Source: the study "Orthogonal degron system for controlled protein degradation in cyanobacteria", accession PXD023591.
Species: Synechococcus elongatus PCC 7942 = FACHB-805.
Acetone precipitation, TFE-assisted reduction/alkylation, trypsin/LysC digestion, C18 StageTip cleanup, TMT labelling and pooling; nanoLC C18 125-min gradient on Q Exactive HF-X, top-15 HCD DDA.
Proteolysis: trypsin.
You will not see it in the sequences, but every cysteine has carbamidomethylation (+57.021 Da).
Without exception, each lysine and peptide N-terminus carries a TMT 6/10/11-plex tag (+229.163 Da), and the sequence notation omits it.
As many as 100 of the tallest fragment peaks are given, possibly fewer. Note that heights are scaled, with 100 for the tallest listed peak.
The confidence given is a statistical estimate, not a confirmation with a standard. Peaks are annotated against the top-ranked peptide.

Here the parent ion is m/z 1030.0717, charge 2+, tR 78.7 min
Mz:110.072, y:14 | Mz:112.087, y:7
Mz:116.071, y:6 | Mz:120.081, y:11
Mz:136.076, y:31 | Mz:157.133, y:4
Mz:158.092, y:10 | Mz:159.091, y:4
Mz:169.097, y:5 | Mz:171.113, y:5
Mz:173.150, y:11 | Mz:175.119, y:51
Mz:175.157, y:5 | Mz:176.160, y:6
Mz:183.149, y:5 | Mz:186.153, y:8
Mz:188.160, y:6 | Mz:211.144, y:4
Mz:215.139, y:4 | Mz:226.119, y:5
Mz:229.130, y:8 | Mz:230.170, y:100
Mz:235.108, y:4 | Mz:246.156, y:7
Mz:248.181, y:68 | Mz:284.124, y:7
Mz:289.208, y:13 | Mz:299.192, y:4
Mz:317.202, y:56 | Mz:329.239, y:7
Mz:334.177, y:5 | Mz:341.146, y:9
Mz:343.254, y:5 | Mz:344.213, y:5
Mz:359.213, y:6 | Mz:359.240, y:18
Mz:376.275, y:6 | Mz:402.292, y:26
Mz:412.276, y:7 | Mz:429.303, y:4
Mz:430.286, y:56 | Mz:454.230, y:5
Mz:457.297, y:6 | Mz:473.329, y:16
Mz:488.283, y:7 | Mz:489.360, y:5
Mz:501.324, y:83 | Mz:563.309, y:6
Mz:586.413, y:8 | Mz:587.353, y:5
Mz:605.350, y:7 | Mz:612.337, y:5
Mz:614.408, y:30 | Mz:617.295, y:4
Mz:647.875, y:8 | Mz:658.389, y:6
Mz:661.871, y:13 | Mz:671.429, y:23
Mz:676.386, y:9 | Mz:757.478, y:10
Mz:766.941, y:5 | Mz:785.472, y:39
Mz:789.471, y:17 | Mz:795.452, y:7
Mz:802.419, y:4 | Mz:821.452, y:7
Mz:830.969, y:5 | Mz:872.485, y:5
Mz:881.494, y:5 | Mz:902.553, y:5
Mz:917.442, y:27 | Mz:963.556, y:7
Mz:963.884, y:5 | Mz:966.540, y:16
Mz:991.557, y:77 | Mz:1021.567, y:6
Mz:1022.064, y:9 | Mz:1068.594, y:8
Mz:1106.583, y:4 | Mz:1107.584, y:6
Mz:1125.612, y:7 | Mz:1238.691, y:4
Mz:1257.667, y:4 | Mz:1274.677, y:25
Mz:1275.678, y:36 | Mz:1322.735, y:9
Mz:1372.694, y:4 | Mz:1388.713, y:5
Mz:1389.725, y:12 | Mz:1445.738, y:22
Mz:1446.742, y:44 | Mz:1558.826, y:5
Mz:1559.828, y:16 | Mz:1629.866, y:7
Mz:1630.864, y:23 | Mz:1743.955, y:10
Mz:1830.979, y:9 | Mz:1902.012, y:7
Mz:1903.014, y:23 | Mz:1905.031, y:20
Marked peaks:
m/z 112.087: immonium R-17
m/z 136.076: immonium Y
m/z 158.092: y1-17
m/z 169.097: int. PA
m/z 171.113: int. IG
m/z 175.119: y1
m/z 229.130: y2-17
m/z 230.170: tag ion
m/z 235.108: int. YA
m/z 246.156: y2
m/z 284.124: int. PAD
m/z 289.208: a1
m/z 317.202: b1
m/z 334.177: int. GIY
m/z 341.146: int. PADG
m/z 359.240: y3
m/z 402.292: a2
m/z 412.276: b2-18
m/z 430.286: b2
m/z 454.230: int. PADGI
m/z 473.329: a3
m/z 488.283: y4
m/z 501.324: b3
m/z 586.413: a4
m/z 587.353: y5
m/z 614.408: b4
m/z 617.295: int. PADGIY
m/z 658.389: y6
m/z 671.429: b5
m/z 757.478: a6
m/z 785.472: b6
m/z 821.452: y7
m/z 991.557: y9
m/z 1021.567: prec-17^2
m/z 1022.064: prec-17^2 iso1
m/z 1068.594: b9
m/z 1106.583: y10
m/z 1125.612: b10
m/z 1238.691: b11
m/z 1274.677: y12
m/z 1275.678: y12 iso1
m/z 1388.713: y13
m/z 1445.738: y14
m/z 1558.826: y15
m/z 1629.866: y16
Shortlist:
1. SIAIGNPADGIYAVEIAR	almost certain, 99%
Elemental formula: C89[13C]4H152N23[15N]O28 | Explained intensity: 61% | Cleavages seen: 16 of 17 | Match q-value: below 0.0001 | Observed mass: 2058.129 Da